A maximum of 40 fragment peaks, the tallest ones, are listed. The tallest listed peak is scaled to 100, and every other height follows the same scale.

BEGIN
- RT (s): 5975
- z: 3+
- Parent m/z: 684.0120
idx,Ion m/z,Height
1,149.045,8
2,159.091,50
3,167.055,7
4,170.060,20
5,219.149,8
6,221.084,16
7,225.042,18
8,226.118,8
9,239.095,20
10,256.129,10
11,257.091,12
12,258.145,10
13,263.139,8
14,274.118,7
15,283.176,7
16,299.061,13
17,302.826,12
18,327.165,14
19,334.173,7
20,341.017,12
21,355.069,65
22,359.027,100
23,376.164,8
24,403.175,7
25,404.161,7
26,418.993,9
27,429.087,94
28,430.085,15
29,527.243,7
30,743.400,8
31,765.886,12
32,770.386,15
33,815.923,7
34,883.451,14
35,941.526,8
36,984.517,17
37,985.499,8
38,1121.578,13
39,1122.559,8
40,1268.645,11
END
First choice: WSFVYVFHTLGQYFQK
Assignment confidence: highly likely, 90%
Modified residues: none
Molecular formula: C103H136N22O23
Calculated mass: 2049.0149 Da
Error: -0.3 ppm
Matched intensity: 20%
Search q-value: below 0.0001
Protein's organism: Mus musculus
Neutral mass: 2049.014 Da
Order taken from the database: W1-S2, F3-V4, Y5-V6, T9-L10, G11-K16
Annotated peaks: 159.091 W immonium, 258.145 y2-NH3, 274.118 b2, 403.175 b3-H2O, 765.886 y12++, 770.386 y6, 984.517 y8, 1121.578 y9, 1268.645 y10

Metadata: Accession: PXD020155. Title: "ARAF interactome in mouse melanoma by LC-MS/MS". The sample was prepared from Mus musculus. Sample details: strain: NRAS-mutated mouse melanoma cells; material: cultured melanoma cells; medium: HAM F-12 with 10% fetal bovine serum; extract: anti-ARAF immunoprecipitation, on-bead tryptic digest. Protease used: trypsin. Spectra were recorded on Q Exactive HF-X using HCD fragmentation.